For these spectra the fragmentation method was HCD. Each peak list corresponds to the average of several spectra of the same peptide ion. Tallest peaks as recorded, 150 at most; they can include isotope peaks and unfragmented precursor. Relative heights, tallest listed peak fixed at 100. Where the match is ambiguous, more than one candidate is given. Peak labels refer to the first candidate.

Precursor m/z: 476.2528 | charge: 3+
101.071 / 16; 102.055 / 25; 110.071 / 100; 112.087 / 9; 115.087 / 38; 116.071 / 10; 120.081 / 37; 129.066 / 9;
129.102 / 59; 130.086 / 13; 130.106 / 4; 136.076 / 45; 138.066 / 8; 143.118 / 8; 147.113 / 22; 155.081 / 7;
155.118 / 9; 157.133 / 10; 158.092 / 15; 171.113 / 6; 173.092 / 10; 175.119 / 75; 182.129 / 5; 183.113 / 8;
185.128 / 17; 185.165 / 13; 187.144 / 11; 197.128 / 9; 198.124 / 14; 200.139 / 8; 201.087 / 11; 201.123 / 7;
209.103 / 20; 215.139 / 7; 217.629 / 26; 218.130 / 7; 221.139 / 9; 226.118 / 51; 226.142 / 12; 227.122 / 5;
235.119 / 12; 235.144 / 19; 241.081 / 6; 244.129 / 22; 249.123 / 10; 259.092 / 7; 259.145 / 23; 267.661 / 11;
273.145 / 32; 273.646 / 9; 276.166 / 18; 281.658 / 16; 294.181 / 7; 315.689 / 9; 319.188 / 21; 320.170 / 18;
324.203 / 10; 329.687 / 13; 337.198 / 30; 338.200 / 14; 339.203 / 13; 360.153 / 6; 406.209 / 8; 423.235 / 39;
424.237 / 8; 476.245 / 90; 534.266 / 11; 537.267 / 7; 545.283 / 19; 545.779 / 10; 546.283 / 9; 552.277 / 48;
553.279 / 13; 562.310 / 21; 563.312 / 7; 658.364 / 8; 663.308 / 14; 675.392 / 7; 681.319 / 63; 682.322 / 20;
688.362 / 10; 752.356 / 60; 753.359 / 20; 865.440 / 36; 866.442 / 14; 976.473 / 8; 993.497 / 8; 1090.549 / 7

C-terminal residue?
That is arginine (R).

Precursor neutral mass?
With 1.00728 as the proton mass, (m/z − 1.00728) × 3 = 1425.737 Da.

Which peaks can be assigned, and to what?
H immonium at 110.071, precursor^3 at 476.245, y1 at 175.119, y5 at 681.319, y6 at 752.356, int(PQ) at 226.118, y4 at 552.277, y3 at 423.235, F immonium at 120.081, y7 at 865.440, b5-17^2 at 273.145, b3 at 337.198, b4^2 at 217.629, E immonium at 102.055, b5 at 562.310, b3-18 at 319.188, int(AH) at 209.103, y6 M+1 at 753.359, y5 M+1 at 682.322, b5-17 at 545.283, b3-17 at 320.170, y2 at 276.166, int(LA) at 185.128, b5^2 at 281.658, Q immonium at 101.071, y1-17 at 158.092, b3 M+1 at 338.200, y5-18 at 663.308, y7 M+1 at 866.442, int(PQ-28) at 198.124, y4 M+1 at 553.279, b6-17^2 at 329.687, int(PQL) at 339.203, int(HP) at 235.119, int(AE) at 201.087, y4-18 at 534.266, int(LA-28) at 157.133, int(AE-28) at 173.092, int(FT) at 249.123, b5-17^2 M+1 at 273.646, R-17 immonium at 112.087, b5-17 M+1 at 546.283, y8-17 at 976.473, b6-17 at 658.364, y8 at 993.497, b2 at 200.139, y3 M+1 at 424.237, y3-17 at 406.209, b2-17 at 183.113, y9 at 1090.549, b5 M+1 at 563.312, y9-17^2 at 537.267, b6 at 675.392, int(EE) at 259.092, b4^2 M+1 at 218.130, int(EE-18) at 241.081, b2-18 at 182.129, int(PQ) M+1 at 227.122

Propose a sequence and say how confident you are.
KAHPQLAEEFTR, near certain

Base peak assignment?
You are looking at H immonium at m/z 110.071, which corresponds to the immonium ion of histidine.

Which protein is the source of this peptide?
Transketolase 2 (tktB, P33570), residues 315 to 326.